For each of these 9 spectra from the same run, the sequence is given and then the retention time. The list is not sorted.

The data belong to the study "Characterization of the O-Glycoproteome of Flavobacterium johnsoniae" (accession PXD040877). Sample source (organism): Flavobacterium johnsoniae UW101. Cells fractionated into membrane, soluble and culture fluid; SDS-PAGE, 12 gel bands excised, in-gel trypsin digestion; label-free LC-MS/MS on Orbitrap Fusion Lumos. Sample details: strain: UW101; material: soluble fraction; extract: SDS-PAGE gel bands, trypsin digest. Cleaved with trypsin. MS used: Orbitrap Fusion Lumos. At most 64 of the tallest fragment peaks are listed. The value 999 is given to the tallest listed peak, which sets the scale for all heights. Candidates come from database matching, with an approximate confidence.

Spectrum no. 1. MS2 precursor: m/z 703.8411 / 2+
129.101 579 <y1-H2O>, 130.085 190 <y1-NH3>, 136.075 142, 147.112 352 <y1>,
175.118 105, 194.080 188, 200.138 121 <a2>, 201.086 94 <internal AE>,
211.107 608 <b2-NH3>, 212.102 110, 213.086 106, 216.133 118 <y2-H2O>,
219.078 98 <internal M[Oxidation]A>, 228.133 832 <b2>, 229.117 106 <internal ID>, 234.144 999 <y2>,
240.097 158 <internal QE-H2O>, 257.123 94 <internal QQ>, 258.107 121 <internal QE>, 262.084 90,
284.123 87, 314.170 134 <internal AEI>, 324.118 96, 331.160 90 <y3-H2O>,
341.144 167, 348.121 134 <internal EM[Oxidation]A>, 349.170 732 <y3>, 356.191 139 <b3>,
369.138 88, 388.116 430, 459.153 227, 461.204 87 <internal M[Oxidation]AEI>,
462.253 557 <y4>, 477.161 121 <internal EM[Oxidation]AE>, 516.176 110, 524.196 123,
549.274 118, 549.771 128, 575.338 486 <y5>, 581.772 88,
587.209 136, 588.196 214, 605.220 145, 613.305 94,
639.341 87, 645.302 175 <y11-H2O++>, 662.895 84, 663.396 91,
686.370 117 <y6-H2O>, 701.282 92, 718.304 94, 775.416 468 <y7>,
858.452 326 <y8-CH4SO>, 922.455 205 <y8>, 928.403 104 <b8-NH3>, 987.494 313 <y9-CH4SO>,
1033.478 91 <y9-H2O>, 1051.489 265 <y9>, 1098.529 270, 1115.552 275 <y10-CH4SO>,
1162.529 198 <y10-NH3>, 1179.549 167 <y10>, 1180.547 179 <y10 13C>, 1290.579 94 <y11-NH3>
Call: VQQEM[Oxidation]AEIIDSK (99%)
RT: 24.9 min

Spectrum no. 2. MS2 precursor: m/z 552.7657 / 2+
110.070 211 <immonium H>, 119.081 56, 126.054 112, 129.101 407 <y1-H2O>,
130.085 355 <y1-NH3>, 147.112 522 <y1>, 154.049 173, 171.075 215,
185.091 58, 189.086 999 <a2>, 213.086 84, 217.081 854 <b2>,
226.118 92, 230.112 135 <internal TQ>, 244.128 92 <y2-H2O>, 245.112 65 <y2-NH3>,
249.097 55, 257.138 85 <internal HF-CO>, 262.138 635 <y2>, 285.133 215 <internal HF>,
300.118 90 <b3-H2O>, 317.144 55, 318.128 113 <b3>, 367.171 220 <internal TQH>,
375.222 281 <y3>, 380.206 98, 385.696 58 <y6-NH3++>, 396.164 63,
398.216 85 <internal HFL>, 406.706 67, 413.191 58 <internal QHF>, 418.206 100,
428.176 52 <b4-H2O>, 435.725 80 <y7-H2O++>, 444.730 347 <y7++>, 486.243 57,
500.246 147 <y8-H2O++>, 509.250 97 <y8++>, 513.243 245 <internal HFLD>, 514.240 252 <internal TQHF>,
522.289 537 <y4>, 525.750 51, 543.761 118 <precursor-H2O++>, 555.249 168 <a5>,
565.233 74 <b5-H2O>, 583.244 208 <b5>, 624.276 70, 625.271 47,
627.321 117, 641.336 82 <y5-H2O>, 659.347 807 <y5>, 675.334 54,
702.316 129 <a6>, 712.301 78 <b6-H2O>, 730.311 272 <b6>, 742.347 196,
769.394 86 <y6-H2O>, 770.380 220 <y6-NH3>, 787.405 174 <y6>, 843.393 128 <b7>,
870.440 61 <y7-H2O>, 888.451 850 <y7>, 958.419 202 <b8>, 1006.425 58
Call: SETQHFLDK (99%)
RT: 21.9 min

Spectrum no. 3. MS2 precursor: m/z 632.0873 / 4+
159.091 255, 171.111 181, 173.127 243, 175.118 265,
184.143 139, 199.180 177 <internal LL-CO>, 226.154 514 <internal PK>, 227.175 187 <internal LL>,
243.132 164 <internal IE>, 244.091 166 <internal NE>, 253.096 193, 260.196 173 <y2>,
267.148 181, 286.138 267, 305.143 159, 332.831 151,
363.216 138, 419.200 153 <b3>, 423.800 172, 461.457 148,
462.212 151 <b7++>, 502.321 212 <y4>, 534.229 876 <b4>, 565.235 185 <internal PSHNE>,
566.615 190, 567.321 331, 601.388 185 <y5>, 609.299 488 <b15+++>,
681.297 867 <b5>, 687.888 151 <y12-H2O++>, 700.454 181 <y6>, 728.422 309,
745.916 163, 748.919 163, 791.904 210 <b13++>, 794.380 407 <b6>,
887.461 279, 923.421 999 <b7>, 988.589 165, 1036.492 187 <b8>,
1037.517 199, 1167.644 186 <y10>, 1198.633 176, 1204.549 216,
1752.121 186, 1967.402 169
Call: RFDDFIELPKPSHNEVVELLK (99%)
RT: 37.3 min

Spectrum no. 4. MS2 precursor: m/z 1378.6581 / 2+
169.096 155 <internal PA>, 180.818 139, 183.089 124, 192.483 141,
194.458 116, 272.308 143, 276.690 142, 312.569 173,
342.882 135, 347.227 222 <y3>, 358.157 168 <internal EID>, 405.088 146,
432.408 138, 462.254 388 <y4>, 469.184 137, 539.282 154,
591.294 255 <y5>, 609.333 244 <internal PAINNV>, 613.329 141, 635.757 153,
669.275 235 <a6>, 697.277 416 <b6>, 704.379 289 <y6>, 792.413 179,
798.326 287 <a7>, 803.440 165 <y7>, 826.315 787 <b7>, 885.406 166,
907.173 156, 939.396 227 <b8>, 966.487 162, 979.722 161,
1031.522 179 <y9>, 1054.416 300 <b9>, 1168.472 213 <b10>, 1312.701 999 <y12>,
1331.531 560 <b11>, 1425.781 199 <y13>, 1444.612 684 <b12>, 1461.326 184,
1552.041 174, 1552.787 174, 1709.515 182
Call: DTEVDHEIDNYLPAINNVLEDLSK (99%)
RT: 51.0 min

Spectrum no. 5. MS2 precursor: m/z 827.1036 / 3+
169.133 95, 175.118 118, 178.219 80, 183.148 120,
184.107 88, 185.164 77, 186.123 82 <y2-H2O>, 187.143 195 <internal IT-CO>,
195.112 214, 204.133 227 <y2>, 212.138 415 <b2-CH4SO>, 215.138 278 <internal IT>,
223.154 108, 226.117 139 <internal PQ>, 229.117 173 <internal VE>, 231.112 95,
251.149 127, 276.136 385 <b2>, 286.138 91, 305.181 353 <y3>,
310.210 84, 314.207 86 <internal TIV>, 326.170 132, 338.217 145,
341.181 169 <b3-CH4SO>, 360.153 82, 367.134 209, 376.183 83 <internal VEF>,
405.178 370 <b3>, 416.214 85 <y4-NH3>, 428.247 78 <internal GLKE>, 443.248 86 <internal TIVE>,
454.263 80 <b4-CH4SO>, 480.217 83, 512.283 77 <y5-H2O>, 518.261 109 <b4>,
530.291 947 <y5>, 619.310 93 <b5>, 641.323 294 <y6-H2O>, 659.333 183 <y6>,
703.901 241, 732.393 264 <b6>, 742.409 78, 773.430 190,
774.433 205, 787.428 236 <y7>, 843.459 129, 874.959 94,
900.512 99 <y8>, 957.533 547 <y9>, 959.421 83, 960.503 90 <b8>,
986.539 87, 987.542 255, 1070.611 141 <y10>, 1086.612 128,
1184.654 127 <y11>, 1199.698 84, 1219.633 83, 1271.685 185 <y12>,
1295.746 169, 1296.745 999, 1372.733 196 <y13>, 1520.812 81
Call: M[Oxidation]KEITIVEFTSNLGLKEPQTGK (99%)
RT: 35.0 min

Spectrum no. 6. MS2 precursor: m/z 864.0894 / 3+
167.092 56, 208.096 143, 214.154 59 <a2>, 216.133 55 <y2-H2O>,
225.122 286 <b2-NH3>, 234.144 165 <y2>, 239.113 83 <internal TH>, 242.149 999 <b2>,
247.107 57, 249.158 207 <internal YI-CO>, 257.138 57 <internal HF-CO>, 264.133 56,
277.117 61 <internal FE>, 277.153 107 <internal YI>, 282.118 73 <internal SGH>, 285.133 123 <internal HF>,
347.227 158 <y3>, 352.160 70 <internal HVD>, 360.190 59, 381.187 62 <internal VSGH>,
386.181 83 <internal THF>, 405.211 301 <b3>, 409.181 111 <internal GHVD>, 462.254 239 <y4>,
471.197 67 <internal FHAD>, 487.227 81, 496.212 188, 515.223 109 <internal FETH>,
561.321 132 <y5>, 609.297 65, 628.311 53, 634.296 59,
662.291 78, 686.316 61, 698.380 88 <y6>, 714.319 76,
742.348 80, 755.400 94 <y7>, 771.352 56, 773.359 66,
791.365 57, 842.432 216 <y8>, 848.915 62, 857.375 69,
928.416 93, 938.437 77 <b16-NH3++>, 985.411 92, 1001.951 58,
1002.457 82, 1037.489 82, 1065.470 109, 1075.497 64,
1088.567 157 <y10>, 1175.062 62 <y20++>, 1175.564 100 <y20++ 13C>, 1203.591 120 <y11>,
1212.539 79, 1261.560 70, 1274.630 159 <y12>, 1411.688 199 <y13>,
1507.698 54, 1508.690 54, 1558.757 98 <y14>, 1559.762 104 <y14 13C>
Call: LQYIFETHFHADFVSGHVDLSK (99%)
RT: 35.7 min

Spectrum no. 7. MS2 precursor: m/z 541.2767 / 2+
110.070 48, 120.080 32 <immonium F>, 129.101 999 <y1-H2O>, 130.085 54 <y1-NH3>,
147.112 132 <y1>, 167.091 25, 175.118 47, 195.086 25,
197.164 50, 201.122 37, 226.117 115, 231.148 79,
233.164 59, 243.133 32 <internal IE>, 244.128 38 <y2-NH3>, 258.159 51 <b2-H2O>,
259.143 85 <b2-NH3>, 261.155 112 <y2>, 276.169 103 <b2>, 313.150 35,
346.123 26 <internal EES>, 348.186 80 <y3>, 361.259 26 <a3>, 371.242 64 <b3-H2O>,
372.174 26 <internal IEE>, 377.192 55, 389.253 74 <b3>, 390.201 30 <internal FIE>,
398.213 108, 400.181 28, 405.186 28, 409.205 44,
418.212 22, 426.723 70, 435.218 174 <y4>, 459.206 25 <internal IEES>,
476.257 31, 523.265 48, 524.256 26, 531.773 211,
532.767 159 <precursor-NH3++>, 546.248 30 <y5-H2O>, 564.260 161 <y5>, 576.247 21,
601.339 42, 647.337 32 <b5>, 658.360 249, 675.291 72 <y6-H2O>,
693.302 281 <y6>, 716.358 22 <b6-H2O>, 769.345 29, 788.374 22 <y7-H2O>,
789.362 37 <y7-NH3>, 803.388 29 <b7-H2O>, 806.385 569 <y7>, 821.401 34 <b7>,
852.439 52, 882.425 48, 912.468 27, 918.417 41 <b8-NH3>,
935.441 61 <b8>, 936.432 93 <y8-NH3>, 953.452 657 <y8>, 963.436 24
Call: KFIEESSNK (99%)
RT: 19.3 min

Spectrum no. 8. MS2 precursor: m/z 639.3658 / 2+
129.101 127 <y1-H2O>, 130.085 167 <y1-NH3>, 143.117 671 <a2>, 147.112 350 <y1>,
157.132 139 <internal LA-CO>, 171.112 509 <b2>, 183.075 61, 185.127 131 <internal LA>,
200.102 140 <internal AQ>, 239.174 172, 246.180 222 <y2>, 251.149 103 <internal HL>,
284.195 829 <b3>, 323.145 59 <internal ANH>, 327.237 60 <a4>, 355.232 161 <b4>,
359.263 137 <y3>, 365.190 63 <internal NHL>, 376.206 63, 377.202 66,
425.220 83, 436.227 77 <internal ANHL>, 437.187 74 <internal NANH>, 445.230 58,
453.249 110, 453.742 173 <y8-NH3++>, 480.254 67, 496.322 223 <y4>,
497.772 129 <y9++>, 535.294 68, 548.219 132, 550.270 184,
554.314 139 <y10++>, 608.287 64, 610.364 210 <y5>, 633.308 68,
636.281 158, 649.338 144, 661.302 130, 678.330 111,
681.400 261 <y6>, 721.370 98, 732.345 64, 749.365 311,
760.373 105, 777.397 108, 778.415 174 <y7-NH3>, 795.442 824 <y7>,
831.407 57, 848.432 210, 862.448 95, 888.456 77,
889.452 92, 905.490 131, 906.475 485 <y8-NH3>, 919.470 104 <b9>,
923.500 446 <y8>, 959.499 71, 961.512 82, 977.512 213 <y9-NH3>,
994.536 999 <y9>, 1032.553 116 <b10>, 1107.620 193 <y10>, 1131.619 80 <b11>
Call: GLLAQNANHLVK (99%)
RT: 25.7 min

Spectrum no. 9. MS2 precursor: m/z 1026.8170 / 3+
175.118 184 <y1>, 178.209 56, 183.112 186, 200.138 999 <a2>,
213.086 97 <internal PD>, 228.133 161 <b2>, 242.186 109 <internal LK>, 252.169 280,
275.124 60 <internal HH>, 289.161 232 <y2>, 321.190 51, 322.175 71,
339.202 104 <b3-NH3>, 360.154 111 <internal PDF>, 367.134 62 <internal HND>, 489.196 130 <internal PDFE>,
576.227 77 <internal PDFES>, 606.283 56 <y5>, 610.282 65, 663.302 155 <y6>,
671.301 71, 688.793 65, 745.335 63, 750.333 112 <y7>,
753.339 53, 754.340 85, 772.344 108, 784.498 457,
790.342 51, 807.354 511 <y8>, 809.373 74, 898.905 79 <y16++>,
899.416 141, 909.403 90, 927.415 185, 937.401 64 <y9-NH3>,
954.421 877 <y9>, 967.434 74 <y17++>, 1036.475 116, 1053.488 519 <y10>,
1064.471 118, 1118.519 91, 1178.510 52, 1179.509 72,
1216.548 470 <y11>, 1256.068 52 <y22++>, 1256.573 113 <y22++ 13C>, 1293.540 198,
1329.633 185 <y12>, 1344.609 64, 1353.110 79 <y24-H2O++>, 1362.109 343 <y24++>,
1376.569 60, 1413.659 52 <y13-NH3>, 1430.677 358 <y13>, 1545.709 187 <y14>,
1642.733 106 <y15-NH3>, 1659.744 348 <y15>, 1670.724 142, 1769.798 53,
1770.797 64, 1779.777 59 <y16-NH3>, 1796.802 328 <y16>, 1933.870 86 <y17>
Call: NLKPDFESLTHHNDTLYVFGSGSTENR (99%)
RT: 33.8 min